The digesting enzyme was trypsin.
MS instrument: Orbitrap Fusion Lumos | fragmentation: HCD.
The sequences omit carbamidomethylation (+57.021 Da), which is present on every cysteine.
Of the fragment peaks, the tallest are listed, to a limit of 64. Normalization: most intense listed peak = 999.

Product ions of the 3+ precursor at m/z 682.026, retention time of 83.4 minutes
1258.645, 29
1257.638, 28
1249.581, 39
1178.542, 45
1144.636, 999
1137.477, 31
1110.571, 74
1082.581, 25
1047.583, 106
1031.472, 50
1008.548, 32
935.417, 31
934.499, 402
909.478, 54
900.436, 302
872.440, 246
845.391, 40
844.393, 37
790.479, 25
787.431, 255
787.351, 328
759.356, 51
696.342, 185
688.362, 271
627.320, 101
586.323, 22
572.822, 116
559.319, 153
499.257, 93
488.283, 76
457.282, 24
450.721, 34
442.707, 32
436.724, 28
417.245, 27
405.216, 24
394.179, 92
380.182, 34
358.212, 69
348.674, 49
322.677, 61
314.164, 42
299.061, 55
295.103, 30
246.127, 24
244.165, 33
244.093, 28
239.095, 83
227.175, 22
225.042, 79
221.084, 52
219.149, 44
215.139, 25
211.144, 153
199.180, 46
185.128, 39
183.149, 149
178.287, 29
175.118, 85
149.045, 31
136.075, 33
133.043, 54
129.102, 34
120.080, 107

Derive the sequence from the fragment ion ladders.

For the precursor at m/z 682.026 in charge state 3+, the neutral mass is 2043.056 Da.

y series from the C-terminal end, starting value H2O + H+ (19.018):
y1 175.118: +156.100 = R
y3 417.245: +242.127 = a gap that could be E + L/I, or K + N
y4 488.283: +71.038 = A
y5 559.319: +71.036 = A
y6 688.362: +129.043 = E
y7 787.431: +99.069 = V
y8 934.499: +147.068 = F
y9 1047.583: +113.084 = L/I
y10 1144.636: +97.053 = P
Beyond the last y ion, up to the whole peptide (MH+): 899.43 = a gap, not read here

Beginning at a proton (1.007), read the b ions from the N-terminus:
b? 499.257: +498.250 = a gap, not read here
b? 627.320: +128.063 = Q
b? 787.351: +160.031 = C(+57.02)
b? 900.436: +113.085 = L/I
b? 1110.571: +210.135 = a gap that could be L/I + P
b? 1257.638: +147.067 = F

Putting the steps together: [498.250 Da]QCLPLFVEAA[242.127 Da]R. This is not a full sequence. Read L as L or I.

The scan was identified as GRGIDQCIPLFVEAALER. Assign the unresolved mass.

Gap 498.250 -> GRGID (498.255)
Gap 242.127 -> LE (242.127)
The peptide's calculated mass is 2043.057 Da.

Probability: 0.99
Assigned peaks: 1144.636 = y10 | 934.499 = y8 | 787.351 = b7 | 900.436 = b8 | 688.362 = y6 | 787.431 = y7 | 872.440 = a8 | 559.319 = y5 | 211.144 = IP internal | 183.149 = IP-CO internal | 572.822 = y10²⁺ | 120.080 = Imm-F | 1047.583 = y9 | 627.320 = b6 | 499.257 = b5 | 394.179 = b7²⁺ | 175.118 = y1 | 488.283 = y4 | 1110.571 = b10 | 358.212 = PLF internal | 133.043 = Imm-C(cam) | 759.356 = a7 | 314.164 = b6²⁺ | 185.128 = AL internal | 450.721 = b8²⁺ | 1258.645 = b11 M+1 | 244.093 = DQ internal | 1257.638 = b11 | 417.245 = y3 | 1082.581 = a10 | 457.282 = PLFV internal | 586.323 = PLFVE internal